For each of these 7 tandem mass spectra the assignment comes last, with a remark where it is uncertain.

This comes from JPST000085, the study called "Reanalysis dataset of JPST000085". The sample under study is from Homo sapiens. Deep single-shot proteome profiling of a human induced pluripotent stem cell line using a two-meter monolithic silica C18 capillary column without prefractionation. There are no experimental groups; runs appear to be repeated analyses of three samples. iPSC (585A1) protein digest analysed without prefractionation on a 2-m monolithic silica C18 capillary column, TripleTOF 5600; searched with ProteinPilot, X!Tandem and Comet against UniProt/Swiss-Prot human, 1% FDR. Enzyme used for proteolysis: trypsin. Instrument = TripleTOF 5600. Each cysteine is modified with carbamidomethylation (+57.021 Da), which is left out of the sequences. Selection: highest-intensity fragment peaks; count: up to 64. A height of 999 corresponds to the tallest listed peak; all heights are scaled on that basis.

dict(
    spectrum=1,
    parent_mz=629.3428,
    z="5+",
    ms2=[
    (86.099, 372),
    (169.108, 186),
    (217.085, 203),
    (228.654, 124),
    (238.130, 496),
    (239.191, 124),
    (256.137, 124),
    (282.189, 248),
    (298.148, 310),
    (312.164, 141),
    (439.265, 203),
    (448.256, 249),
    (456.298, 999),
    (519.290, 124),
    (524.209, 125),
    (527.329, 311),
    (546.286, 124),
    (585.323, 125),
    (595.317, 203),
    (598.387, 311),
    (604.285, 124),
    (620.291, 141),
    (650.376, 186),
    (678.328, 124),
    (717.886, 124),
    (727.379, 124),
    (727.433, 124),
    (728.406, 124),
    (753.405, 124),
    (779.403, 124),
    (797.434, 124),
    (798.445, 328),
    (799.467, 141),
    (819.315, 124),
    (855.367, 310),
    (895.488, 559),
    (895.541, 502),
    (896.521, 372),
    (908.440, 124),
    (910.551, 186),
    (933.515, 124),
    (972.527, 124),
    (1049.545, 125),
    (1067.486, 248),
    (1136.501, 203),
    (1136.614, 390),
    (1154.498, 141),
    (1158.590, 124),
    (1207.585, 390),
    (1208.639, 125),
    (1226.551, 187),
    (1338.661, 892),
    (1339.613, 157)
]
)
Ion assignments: 456.30 = y4; 228.65 = y4++; 527.33 = y5; 798.45 = y8; 895.49 = y9; 448.26 = y9++; 1067.49 = b10; 1338.66 = b13; 1208.64 = b24++; 439.27 = y4-NH3; 1136.50 = b11-H2O; 604.29 = b12-H2O++; 86.10 = Imm-L/I
Leading candidate: DSSLEADHVISAIPASVLSELLPAEAAPLAR - about even

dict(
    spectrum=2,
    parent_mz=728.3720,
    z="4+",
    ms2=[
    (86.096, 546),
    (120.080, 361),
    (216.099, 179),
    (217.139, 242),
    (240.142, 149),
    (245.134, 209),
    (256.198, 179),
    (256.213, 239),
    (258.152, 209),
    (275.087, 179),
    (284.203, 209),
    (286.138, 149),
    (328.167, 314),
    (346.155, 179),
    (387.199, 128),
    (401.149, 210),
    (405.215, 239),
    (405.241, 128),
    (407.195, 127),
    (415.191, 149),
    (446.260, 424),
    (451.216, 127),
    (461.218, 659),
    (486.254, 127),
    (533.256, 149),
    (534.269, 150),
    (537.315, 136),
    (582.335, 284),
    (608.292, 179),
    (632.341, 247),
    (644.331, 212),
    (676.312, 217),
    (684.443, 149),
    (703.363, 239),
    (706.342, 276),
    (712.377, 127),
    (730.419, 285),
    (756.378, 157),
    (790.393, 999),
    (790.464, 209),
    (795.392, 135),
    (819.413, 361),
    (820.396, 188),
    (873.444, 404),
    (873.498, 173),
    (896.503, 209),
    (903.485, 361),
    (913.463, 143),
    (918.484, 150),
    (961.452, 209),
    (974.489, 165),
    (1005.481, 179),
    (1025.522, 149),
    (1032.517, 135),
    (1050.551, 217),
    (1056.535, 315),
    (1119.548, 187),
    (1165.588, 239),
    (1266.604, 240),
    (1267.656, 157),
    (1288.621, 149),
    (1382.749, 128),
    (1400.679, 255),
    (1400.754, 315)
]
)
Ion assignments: 446.26 = y4; 703.36 = y6; 790.39 = y7; 903.49 = y8; 1050.55 = y9; 1165.59 = y10; 1266.60 = y11; 913.46 = y25+++; 286.14 = b3; 819.41 = b8; 644.33 = b13++; 873.44 = b17++; 1032.52 = y9-H2O; 86.10 = Imm-L/I; 120.08 = Imm-F
Leading candidate: DGIEPGHIPGTVNIPFTDFLSQEGLEK - highly likely
Bond coverage: 11 of 26
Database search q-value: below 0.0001
Species: Homo sapiens
Order not shown by the fragments: D1-G2, E4-I8, P9-N13, I14-F16, Q22-E23, G24-K27

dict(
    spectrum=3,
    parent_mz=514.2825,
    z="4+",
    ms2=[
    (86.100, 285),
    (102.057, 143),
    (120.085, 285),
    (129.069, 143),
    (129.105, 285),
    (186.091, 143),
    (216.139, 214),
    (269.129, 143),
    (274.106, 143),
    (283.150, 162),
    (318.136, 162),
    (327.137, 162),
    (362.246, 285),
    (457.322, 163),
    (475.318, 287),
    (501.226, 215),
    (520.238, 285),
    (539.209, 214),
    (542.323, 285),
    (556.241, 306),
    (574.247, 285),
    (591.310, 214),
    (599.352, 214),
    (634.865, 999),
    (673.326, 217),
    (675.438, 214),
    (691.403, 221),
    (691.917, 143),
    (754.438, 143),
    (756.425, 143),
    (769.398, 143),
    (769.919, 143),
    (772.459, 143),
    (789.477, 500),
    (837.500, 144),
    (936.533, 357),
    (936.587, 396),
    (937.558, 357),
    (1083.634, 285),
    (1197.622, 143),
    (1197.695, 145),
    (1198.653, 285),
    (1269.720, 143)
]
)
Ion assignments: 362.25 = y3; 475.32 = y4; 675.44 = y6; 789.48 = y7; 936.53 = y8; 1083.63 = y9; 542.32 = y9++; 1197.70 = y10; 599.35 = y10++; 634.87 = y11++; 691.40 = y12++; 129.07 = b2; 574.25 = b7; 673.33 = b8; 129.11 = y1-H2O; 457.32 = y4-H2O; 772.46 = y7-NH3; 556.24 = b7-H2O; 186.09 = int. AN; 216.14 = int. SK; 274.11 = int. SEG; 318.14 = int. TSE; 86.10 = Imm-L/I; 102.06 = Imm-E; 120.09 = Imm-F
Leading candidate: AGATSEGVLANFFNSLLSKK - highly likely
Bond coverage: 11 of 19
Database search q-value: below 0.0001
Species: Homo sapiens
Order not shown by the fragments: A1-G2, A3-G7, S15-L16, S18-K20

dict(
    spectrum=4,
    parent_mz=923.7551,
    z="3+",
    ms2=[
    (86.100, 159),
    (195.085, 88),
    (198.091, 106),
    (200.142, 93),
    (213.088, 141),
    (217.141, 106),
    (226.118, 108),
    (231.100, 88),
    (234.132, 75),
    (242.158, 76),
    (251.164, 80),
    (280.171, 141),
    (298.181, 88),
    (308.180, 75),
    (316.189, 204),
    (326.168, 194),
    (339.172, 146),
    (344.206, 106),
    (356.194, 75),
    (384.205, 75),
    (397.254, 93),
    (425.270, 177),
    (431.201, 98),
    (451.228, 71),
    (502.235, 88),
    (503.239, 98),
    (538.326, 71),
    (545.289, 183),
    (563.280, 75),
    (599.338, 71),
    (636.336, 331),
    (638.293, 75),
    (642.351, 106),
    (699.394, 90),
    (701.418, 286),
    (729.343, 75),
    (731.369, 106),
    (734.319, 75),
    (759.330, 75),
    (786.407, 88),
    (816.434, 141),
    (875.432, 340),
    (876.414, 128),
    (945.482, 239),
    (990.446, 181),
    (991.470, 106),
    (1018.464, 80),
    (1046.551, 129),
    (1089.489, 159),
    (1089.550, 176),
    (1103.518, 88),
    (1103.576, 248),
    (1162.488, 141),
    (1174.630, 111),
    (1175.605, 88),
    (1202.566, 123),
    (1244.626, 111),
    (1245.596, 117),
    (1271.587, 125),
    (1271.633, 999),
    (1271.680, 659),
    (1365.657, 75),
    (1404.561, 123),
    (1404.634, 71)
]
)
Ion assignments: 545.29 = y4; 731.37 = y5; 875.43 = y7; 990.45 = y8; 1365.66 = y11; 1404.56 = b12
Leading candidate: ILSECEDADEIEYLVDGSWCPIR - about even

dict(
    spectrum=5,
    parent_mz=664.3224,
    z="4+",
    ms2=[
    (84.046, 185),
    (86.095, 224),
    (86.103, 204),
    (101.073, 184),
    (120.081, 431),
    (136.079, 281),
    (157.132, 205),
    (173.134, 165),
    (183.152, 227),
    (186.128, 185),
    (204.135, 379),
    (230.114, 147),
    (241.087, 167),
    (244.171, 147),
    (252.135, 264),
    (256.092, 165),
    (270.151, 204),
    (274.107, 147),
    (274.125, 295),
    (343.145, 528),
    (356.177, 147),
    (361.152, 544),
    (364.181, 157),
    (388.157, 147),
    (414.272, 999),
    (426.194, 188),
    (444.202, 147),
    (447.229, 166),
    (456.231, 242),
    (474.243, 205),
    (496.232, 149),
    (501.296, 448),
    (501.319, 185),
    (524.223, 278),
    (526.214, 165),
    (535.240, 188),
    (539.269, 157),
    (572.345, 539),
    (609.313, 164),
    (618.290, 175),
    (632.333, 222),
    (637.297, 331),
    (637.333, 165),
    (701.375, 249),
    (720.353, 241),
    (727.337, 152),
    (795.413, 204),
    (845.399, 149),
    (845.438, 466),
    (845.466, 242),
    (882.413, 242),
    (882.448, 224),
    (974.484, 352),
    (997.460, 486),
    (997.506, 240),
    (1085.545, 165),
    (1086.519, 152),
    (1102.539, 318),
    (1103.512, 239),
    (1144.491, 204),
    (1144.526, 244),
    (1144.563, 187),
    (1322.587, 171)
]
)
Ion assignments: 204.14 = y2; 414.27 = y4; 501.30 = y5; 572.35 = y6; 701.38 = y7; 845.44 = y9; 974.48 = y10; 1102.54 = y11; 274.13 = b2; 361.15 = b3; 474.24 = b4; 637.30 = b5; 343.15 = b3-H2O; 456.23 = b4-H2O; 720.35 = b6-H2O; 1322.59 = b12-H2O; 230.11 = int. TQ; 84.05 = Imm-E-H2O; 86.10 = Imm-L/I
Leading candidate: ICSIYTQSGENSLVQEGSEASPIGK - almost certain
Bond coverage: 12 of 24
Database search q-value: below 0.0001
Species: Homo sapiens
Order not shown by the fragments: I1-C2, T6-V14, G17-S18, P22-I23, G24-K25

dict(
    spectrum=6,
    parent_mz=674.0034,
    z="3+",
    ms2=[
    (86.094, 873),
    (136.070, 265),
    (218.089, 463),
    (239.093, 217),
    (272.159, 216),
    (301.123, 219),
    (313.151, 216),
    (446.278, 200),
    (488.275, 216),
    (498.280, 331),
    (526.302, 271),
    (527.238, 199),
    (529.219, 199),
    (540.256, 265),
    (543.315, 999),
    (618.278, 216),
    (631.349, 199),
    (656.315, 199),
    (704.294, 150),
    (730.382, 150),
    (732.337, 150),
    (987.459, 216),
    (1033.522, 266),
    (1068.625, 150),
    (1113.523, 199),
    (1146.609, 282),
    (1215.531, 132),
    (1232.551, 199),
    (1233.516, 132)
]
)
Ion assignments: 1033.52 = y9; 543.32 = b5; 272.16 = b5++; 987.46 = b8; 86.09 = Imm-L/I
Leading candidate: LDKVSWEEVKNEMVGEK - about even

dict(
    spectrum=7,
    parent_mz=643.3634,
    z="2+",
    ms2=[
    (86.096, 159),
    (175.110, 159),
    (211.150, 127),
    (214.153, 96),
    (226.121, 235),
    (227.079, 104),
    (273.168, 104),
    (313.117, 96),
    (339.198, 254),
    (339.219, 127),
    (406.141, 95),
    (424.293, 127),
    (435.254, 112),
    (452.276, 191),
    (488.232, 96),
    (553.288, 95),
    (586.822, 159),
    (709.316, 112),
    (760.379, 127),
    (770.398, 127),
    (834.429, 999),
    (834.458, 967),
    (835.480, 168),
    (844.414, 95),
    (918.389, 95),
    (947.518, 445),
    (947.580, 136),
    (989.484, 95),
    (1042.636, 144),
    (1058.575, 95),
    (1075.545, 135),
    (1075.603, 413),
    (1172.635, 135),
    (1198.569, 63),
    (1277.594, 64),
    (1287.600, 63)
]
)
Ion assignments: 834.46 = y7; 947.52 = y8; 1075.60 = y9; 1172.64 = y10; 586.82 = y10++; 339.20 = b3; 452.28 = b4; 1058.58 = y9-NH3; 435.25 = b4-NH3; 424.29 = a4; 86.10 = Imm-L/I
Leading candidate: LPQLPITNFSR - more likely than not